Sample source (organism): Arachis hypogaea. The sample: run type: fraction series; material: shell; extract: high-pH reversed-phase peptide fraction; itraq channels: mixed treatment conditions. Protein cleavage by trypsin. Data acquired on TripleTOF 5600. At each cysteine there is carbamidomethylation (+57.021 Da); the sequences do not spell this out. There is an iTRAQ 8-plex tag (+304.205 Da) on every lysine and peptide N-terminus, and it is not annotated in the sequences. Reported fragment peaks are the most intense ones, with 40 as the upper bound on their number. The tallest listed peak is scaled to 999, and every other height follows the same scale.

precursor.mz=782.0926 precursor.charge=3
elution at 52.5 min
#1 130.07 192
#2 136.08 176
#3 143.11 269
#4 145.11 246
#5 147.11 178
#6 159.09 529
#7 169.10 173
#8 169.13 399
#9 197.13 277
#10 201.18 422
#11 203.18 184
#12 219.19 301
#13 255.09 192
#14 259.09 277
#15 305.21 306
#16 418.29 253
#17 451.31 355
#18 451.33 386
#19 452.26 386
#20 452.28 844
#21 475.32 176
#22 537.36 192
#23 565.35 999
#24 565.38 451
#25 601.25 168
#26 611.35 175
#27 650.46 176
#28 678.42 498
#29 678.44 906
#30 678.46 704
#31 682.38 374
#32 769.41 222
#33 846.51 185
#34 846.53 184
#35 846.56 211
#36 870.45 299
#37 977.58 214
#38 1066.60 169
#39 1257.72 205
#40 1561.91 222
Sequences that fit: {"FLLPAMWDPVTSACK": "high"}
PTMs: only the fixed ones | Calculated monoisotopic mass: 2343.2581 Da | Explained intensity: 36% | Bond coverage: 9 of 14 | Neutral mass: 2343.256 Da
Fragment matches:
#1 130.07 192 unassigned
#2 136.08 176 unassigned
#3 143.11 269 unassigned
#4 145.11 246 unassigned
#5 147.11 178 unassigned
#6 159.09 529 immonium W
#7 169.10 173 unassigned
#8 169.13 399 unassigned
#9 197.13 277 unassigned
#10 201.18 422 unassigned
#11 203.18 184 unassigned
#12 219.19 301 unassigned
#13 255.09 192 unassigned
#14 259.09 277 unassigned
#15 305.21 306 cleaved tag
#16 418.29 253 unassigned
#17 451.31 355 y1
#18 451.33 386 unassigned
#19 452.26 386 unassigned
#20 452.28 844 b1
#21 475.32 176 unassigned
#22 537.36 192 a2
#23 565.35 999 unassigned
#24 565.38 451 unassigned
#25 601.25 168 unassigned
#26 611.35 175 y2
#27 650.46 176 a3
#28 678.42 498 unassigned
#29 678.44 906 b3
#30 678.46 704 unassigned
#31 682.38 374 y3
#32 769.41 222 y4
#33 846.51 185 unassigned
#34 846.53 184 b5
#35 846.56 211 unassigned
#36 870.45 299 unassigned
#37 977.58 214 b6
#38 1066.60 169 y7
#39 1257.72 205 unassigned
#40 1561.91 222 unassigned